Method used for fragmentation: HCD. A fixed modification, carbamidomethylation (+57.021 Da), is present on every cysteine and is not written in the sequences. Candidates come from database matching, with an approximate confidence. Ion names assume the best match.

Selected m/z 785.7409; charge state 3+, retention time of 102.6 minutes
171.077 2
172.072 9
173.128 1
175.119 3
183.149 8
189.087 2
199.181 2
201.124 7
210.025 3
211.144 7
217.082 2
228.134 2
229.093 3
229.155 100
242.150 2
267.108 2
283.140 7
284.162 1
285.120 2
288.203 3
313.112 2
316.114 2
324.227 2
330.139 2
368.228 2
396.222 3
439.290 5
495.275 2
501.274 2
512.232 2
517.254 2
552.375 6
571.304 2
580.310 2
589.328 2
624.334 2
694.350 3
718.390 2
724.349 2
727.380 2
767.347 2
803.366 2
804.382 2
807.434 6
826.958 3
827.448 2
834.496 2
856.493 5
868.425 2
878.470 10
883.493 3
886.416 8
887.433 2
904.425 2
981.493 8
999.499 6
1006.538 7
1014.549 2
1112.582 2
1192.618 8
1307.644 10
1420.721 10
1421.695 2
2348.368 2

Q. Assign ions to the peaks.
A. 175.12 is y1; 288.20 is y2; 580.31 is y4; 694.35 is y5; 807.43 is y6; 878.47 is y7; 1006.54 is y8; 1192.62 is y9; 1307.64 is y10; 1420.72 is y11; 172.07 is b1; 229.09 is b2; 330.14 is b3; 313.11 is b3-NH3; 283.14 is internal PAN; 396.22 is internal LPAN; 624.33 is internal PANILD

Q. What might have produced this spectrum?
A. (+43.01)-QGTPLPANILDWQALNYEIR
Chance of being right: 0.99

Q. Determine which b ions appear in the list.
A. b1, b2 and b3.

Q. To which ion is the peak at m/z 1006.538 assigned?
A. That's y8 at m/z 1006.538, in other words the last 8 residues (QALNYEIR), charge 1+.

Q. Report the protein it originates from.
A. Serum amyloid P-component (APCS, P02743), residues 193 to 212.

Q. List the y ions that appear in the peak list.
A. y1, y2, y4, y5, y6, y7, y8, y9, y10 and y11.